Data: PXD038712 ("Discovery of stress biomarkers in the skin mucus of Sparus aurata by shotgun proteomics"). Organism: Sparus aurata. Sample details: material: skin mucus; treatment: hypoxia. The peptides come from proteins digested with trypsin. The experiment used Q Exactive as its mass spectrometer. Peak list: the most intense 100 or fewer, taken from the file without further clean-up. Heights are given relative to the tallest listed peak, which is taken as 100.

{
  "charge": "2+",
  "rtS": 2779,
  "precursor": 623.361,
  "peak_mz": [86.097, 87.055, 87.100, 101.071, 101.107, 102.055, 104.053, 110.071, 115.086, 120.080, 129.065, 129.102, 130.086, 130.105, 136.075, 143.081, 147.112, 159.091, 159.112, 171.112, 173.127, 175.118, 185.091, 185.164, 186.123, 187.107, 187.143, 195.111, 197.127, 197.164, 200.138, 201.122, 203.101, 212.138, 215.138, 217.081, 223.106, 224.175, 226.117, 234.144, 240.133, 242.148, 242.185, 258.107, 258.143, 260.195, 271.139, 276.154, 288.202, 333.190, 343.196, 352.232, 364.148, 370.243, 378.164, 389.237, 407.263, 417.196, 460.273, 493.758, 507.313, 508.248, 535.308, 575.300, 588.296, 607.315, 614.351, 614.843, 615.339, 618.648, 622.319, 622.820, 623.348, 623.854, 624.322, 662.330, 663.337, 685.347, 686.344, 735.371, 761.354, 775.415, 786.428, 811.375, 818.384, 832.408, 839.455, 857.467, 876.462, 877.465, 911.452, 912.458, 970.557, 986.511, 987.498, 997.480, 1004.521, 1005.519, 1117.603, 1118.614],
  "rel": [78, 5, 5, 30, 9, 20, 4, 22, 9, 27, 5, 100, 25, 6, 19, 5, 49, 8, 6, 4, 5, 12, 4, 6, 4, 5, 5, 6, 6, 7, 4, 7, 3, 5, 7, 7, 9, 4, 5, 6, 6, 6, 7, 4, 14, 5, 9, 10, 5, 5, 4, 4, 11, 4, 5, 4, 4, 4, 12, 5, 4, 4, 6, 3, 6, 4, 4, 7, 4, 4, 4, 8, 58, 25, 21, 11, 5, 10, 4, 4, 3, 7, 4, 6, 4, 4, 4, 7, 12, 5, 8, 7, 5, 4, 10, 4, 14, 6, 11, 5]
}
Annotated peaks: 86.097 L/I immonium | 87.100 L/I immonium isotope | 101.071 Q immonium | 101.107 a1+ | 102.055 E immonium | 129.102 y1-H2O+ | 130.086 y1-NH3+ | 130.105 y1-H2O+ isotope | 147.112 y1+ | 224.175 b2-H2O+ | 242.185 b2+ | 258.143 y2-H2O+ | 276.154 y2+ | 343.196 internal-LQT | 352.232 b3-H2O+ | 370.243 b3+ | 389.237 y3+ | 417.196 internal-TISD | 460.273 y4+ | 493.758 y9-H2O++ | 575.300 y5+ | 614.351 prec-H2O++ | 614.843 prec-NH3++ | 615.339 prec-NH3++ isotope | 623.348 prec++ | 623.854 prec++ isotope | 662.330 y6+ | 663.337 y6+ isotope | 775.415 y7+ | 786.428 b7+ | 839.455 b8-H2O+ | 857.467 b8+ | 876.462 y8+ | 877.465 y8+ isotope | 970.557 b9+ | 986.511 y9-H2O+ | 987.498 y9-NH3+ | 1004.521 y9+ | 1005.519 y9+ isotope | 1117.603 y10+ | 1118.614 y10+ isotope
Proposed sequence: KLQTISDALEK
Assignment confidence: probable
Molecular formula: C54H96N14O19
Calculated monoisotopic mass: 1244.6976 Da
Share of listed intensity explained: 60%
Bonds covered: 10 of 10
Measured neutral mass: 1244.707 Da
Order not fixed by the main ion series: none